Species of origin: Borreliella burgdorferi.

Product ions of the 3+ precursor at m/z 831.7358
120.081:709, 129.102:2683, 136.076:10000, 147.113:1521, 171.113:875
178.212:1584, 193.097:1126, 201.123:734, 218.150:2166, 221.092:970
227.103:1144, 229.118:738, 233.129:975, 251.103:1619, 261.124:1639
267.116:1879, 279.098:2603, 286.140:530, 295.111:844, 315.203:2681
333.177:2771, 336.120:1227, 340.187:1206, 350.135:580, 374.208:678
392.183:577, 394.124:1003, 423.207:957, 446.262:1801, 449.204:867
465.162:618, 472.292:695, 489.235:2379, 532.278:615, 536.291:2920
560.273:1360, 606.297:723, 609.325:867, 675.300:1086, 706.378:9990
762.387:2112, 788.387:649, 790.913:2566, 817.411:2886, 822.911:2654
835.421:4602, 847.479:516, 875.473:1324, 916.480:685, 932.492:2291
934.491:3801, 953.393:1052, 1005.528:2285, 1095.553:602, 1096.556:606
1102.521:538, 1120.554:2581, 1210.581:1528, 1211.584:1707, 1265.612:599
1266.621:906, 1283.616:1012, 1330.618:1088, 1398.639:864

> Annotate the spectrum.
147.113 [y1 +K], 218.150 [y2 +A], 333.177 [y3 +D], 446.262 [y4 +I], 609.325 [y5 +Y], 706.378 [y6 +P], 835.421 [y7 +E], 934.491 [y8 +V], 1005.528 [y9 +A], 1120.554 [y10 +D], 1283.616 [y11 +Y], 1398.639 [y12 +D], 295.111 [b2 +M[Oxidation]F], 423.207 [b3 +K], 536.291 [b4 +L], 762.387 [b6 +PE], 875.473 [b7 +L], 932.492 [b8 +G], 1095.553 [b9 +Y], 1210.581 [b10 +D], 129.102 [y1-H2O], 201.123 [y2-NH3], 817.411 [y7-H2O], 916.480 [y8-H2O], 1265.612 [y11-H2O], 472.292 [b4-CH4SO], 267.116 [a2], 847.479 [a7], 171.113 [int(LG)], 193.097 [int(GY-CO)], 221.092 [int(GY)], 227.103 [int(PE)], 229.118 [int(VE)], 233.129 [int(PY-CO)], 251.103 [int(YD-CO)], 261.124 [int(PY)], 279.098 [int(YD)], 286.140 [int(DAV)], 336.120 [int(GYD)], 340.187 [int(LPE)], 350.135 [int(YDA)], 374.208 [int(PYI)], 392.183 [int(YID)], 394.124 [int(DYD)], 449.204 [int(LGYD)], 465.162 [int(DYDA)], 489.235 [int(VEPY)], 560.273 [int(PELGY)], 675.300 [int(PELGYD)], 120.081 [immonium F], 136.076 [immonium Y], 1096.556 [b9 isotope], 1211.584 [b10 isotope], 1266.621 [y11-H2O isotope]

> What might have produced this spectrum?
M[Oxidation]FKLPELGYDYDAVEPYIDAK
ID confidence: confident, 99%

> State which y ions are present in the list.
y1, y2, y3, y4, y5, y6, y7, y8, y9, y10, y11 and y12.

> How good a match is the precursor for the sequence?
The error is +1.4 ppm, given a calculated m/z of 831.7347.

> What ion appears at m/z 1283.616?
m/z 1283.616 is identified as y11, representing the last 11 residues (YDAVEPYIDAK), charge 1+.